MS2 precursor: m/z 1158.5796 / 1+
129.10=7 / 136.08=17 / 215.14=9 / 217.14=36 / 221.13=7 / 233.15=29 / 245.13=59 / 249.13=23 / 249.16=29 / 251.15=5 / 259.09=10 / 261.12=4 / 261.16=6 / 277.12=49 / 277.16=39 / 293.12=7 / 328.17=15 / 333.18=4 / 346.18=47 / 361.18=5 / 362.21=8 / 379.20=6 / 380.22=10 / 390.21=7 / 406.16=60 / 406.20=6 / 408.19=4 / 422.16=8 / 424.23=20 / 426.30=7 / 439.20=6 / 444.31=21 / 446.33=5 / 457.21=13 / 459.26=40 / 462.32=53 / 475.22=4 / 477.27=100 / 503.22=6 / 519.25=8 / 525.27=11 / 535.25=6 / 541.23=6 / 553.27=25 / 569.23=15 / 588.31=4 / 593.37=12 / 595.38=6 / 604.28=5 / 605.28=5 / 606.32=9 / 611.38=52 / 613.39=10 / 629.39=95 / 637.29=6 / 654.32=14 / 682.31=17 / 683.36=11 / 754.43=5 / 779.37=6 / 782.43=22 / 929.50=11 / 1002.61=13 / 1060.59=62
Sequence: YIFEEPFTI
ID confidence: confident, 99%
Modifications: none | Chemical formula: C58H79N9O16 | Calculated mass: 1157.5645 Da | Mass error: +6.8 ppm | Explained intensity: 44% | Bonds covered: 6 of 8 | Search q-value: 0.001 | Protein match: ATP-dependent 6-phosphofructokinase, muscle type (PFKM, P08237) | Location: 594-602 | Organism: Homo sapiens | Neutral mass: 1157.572 Da | Order taken from the database: Y1-I2, T8-I9
Peak annotations: 136.08 imm Y | 215.14 y2-H2O | 233.15 y2 | 249.16 a2 | 277.16 b2 | 328.17 PFT-H2O internal | 346.18 PFT internal | 362.21 y3-H2O | 380.22 y3 | 390.21 IFE internal | 406.16 FEE internal | 424.23 b3 | 459.26 y4-H2O | 475.22 EPFT internal | 477.27 y4 | 503.22 FEEP internal | 519.25 IFEE internal | 525.27 a4 | 553.27 b4 | 588.31 y5-H2O | 606.32 y5 | 654.32 a5 | 682.31 b5 | 779.37 b6

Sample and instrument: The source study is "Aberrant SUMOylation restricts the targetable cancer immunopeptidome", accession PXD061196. Sample species: Homo sapiens. The study asks how aberrant SUMOylation shapes the HLA class-I immunopeptidome of lymphoma and other cancer cells. A panel of lymphoma cell lines was profiled by HLA-I ligandomics, and selected lines were treated with the SUMOylation inhibitor subasumstat (TAK-981), IFN-gamma or both. This deposit holds a single HLA class-I ligand run from one untreated panel cell line. The sample: strain: Karpas-1106P; material: cells (cell line); health: primary mediastinal large B-cell lymphoma; extract: HLA class-I bound peptides (W6/32 immunopurification). No protease digestion was performed before the peptides were measured. Setup: Q Exactive, HCD.